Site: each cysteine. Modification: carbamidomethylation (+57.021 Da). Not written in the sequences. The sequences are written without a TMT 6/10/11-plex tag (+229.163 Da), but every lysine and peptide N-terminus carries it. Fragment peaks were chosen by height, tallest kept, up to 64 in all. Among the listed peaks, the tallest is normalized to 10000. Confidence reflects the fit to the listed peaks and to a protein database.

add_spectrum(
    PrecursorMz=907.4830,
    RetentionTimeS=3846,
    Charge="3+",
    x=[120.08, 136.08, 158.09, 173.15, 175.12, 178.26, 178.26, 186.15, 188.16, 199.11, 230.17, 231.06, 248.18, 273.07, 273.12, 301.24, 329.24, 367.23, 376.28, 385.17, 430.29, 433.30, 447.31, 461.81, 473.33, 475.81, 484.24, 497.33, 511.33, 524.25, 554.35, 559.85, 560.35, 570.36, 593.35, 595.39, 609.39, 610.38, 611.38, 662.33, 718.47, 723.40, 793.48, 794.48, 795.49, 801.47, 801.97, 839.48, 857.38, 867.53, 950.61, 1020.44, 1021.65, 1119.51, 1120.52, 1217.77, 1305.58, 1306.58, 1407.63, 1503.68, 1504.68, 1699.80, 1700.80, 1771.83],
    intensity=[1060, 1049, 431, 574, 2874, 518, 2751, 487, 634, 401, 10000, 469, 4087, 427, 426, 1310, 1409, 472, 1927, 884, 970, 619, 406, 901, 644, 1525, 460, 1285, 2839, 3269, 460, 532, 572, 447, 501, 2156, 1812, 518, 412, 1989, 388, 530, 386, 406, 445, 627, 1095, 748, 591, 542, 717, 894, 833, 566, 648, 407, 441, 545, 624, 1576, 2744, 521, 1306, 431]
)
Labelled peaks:
m/z 175.12: y1 +R
m/z 524.25: y4 +SFD
m/z 857.38: y7 +FAD
m/z 1020.44: y8 +Y
m/z 1119.51: y9 +V
m/z 1305.58: y11 +GE
m/z 1503.68: y13 +PT
m/z 1699.80: y15 +PV
m/z 329.24: b1 +V
m/z 430.29: b2 +T
m/z 593.35: b3 +Y
m/z 950.61: b4 +K
m/z 475.81: b4++
m/z 1021.65: b5 +A
m/z 511.33: b5++
m/z 559.85: b6++ +P
m/z 1217.77: b7 +V
m/z 609.39: b7++
m/z 801.47: b11++
m/z 158.09: y1-NH3
m/z 273.12: y2-NH3
m/z 301.24: a1
m/z 385.17: internal PTGE
m/z 484.24: internal PTGEV
m/z 120.08: immonium F
m/z 136.08: immonium Y
m/z 230.17: intact tag
m/z 560.35: b6++ isotope
m/z 801.97: b11++ isotope
m/z 1120.52: y9 isotope
m/z 1306.58: y11 isotope
m/z 1504.68: y13 isotope
Best match: VTYKAPVPTGEVYFADSFDR (confidence 0.99)
Modified residues: only the fixed ones | Chemical formula: C121[13C]8H192N26[15N]2O36 | Monoisotopic mass: 2719.4263 Da | Explained intensity: 61% | Cleavages seen: 13 of 19 | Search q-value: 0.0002

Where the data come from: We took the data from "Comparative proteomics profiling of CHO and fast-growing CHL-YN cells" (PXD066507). This sample is of Cricetulus griseus origin. Recorded for this sample: tmt channels: CHO-K1-IgG cells, CHL-YN-IgG cells, lung tissue (triplicates); fraction: 12. Cleavage enzyme: trypsin. The mass spectrometer used was Orbitrap Fusion Lumos, with HCD as the fragmentation method.